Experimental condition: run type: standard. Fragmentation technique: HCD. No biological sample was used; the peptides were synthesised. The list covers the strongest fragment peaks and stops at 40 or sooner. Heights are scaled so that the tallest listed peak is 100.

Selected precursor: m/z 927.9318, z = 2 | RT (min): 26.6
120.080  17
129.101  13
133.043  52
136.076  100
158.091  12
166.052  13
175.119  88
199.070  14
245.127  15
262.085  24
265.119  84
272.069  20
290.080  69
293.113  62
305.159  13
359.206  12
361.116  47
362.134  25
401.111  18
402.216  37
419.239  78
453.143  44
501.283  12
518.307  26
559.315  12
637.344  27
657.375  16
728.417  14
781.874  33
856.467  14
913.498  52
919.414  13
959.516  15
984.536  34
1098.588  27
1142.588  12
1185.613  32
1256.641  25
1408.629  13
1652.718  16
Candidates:
1) YEC(cam)EASNAGGAARVPFR, 0.90
Explained intensity: 86% | Observed mass: 1853.849 Da | Stretches of unproven order: Y1-E2, A5-N7, A8-R13, P15-F16
Assignments:
imm(Y)	136.076
y1	175.119
a2	265.119
y3	419.239
internal EC(cam)	290.080
b2	293.113
y9-NH3	913.498
imm(C(cam))	133.043
internal C(cam)EA	361.116
b3	453.143
y3-NH3	402.216
y10-NH3	984.536
y15 2+	781.874
y12-NH3	1185.613
y13 2+	637.344
y11-NH3	1098.588
y4	518.307
y13-NH3	1256.641
internal EC(cam)-CO	262.085
internal EC(cam)-H2O	272.069
imm(F)	120.080
y5-NH3	657.375
internal PF	245.127
y6-NH3	728.417
y2-NH3	305.159
precursor-NH3 2+	919.414
y10 2+	501.283
y1-NH3	158.091